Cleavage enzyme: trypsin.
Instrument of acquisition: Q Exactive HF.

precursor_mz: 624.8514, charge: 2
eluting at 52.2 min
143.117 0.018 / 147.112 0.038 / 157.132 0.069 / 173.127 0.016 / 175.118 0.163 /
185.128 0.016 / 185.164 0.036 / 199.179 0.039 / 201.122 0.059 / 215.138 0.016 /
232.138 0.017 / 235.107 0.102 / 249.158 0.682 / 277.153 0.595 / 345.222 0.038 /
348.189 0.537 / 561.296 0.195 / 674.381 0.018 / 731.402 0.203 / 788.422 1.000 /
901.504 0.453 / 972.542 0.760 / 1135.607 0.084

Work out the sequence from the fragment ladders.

For precursor m/z 624.8514 and charge 2+: neutral mass 1247.688 Da.

The y-ion series, read from the C-terminus, with a start of 19.018 (water plus a proton):
y1 175.118: +156.100 = R
y2 232.138: +57.020 = G
y3 345.222: +113.084 = L/I
y5 561.296: +216.074 = perhaps D + T, or E + S (order unknown)
y6 674.381: +113.085 = L/I
y7 731.402: +57.021 = G
y8 788.422: +57.020 = G
y9 901.504: +113.082 = L/I
y10 972.542: +71.038 = A
y11 1135.607: +163.065 = Y
Going from the last y ion to the whole peptide (MH+): 113.09 = L/I

b series, reading in from the N-terminus, initial value a proton (1.007):
b2 277.153: +276.146 = perhaps L/I + Y (order unknown)
b3 348.189: +71.036 = A

Reading, N- to C-terminus: LYALGGL[gap 216.074]LGR (unresolved stretches are given as masses). L stands for leucine or isoleucine, which have the same mass.

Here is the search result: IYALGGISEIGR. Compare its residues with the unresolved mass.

216.074 = SE (calculated 216.075)
Calculated mass 1247.687 Da; observed 1247.688 Da.

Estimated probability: 99%
Fragment annotation:
ion	m/z
y1	175.118
y2	232.138
y3	345.222
y5	561.296
y6	674.381
y7	731.402
y8	788.422
y9	901.504
y10	972.542
y11	1135.607
b2	277.153
b3	348.189
a2	249.158
int. AL-CO	157.132
int. IS-CO	173.127
int. AL	185.128
int. IS	201.122
int. YA	235.107